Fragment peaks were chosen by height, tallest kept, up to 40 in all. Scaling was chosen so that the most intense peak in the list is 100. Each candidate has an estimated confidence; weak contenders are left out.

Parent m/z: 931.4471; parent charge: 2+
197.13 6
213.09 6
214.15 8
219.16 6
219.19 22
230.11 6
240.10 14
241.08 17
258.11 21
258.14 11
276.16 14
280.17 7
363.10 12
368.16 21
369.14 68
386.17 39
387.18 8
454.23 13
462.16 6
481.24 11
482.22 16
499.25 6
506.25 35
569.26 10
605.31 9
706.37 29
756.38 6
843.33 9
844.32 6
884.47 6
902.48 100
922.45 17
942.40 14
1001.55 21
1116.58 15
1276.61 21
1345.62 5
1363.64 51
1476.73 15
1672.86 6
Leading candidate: QEQISC(cam)DVPVTVTEEK - very strong, 99%
PTMs: carbamidomethylation on C6; Molecular formula: C77H128N20O31S; Precursor error: +1.1 ppm; Organism: Drosophila melanogaster; Order not shown by the fragments: Q1-E2, P9-V10, T13-E14, E15-K16
Ions assigned: 197.13 -> internal VP | 230.11 -> a2 | 240.10 -> b2-H2O | 241.08 -> b2-NH3 | 258.11 -> b2 | 258.14 -> y2-H2O | 276.16 -> y2 | 363.10 -> internal SC(cam)D | 368.16 -> b3-H2O | 369.14 -> b3-NH3 | 386.17 -> b3 | 387.18 -> y3-H2O | 462.16 -> internal SC(cam)DV | 481.24 -> b4-H2O | 482.22 -> b4-NH3 | 499.25 -> b4 | 506.25 -> y4 | 569.26 -> b5-NH3 | 605.31 -> y5 | 706.37 -> y6 | 843.33 -> b7-H2O | 844.32 -> b7-NH3 | 884.47 -> y8-H2O | 902.48 -> y8 | 922.45 -> precursor-H2O++ | 942.40 -> b8-H2O | 1001.55 -> y9 | 1116.58 -> y10 | 1276.61 -> y11 | 1363.64 -> y12 | 1476.73 -> y13

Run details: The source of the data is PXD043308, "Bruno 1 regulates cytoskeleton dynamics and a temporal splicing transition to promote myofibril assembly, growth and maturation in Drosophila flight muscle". The sample was obtained from Drosophila melanogaster. The sample: material: flight muscle. Protease used: trypsin. MS2 spectra: HCD, acquired on Q Exactive HF.